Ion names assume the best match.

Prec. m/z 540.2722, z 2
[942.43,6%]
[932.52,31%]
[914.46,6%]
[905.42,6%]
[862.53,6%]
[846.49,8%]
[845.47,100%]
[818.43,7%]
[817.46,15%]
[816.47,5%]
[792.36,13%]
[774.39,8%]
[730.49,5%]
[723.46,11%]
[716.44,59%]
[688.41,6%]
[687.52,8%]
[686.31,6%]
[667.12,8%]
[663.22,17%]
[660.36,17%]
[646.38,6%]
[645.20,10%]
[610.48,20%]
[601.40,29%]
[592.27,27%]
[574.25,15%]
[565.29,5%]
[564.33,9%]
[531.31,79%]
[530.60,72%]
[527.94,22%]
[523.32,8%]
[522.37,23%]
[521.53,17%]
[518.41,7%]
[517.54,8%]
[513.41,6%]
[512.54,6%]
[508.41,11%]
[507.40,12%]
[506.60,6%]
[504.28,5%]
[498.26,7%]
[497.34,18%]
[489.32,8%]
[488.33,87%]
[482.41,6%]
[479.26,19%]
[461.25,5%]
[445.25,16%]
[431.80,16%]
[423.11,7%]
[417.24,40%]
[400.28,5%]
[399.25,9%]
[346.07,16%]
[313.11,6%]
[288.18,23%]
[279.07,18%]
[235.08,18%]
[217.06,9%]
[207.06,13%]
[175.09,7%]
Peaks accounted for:
175.09: y1
288.18: y2
417.24: y3
488.33: y4
601.40: y5
716.44: y6
845.47: y7
932.52: y8
235.08: b2
479.26: b4
592.27: b5
663.22: b6
792.36: b7
905.42: b8
399.25: y3-H2O
914.46: y8-H2O
217.06: b2-H2O
461.25: b4-H2O
574.25: b5-H2O
774.39: b7-H2O
207.06: a2
564.33: a5
531.31: parent-H2O²⁺
489.32: y4+i
846.49: y7+i
Ranking:
1. FSEDLAELR, 0.99
Mods: none
Elemental formula: C47H74N12O17
Theoretical neutral mass: 1078.5295 Da
Precursor mass error: +0.3 ppm
Protein match: ABC-type multidrug transport system, ATPase and permease component (SAMN02745229_01612, A0A1M5YNG8)
Taxon: Butyrivibrio fibrisolvens

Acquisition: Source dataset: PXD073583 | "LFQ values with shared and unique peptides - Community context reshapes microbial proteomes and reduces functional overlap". Sample conditions: medium: YCFA medium. Protease: trypsin. Fragmentation by CID. Fragment masses are of low resolution, good to about 0.5 m/z.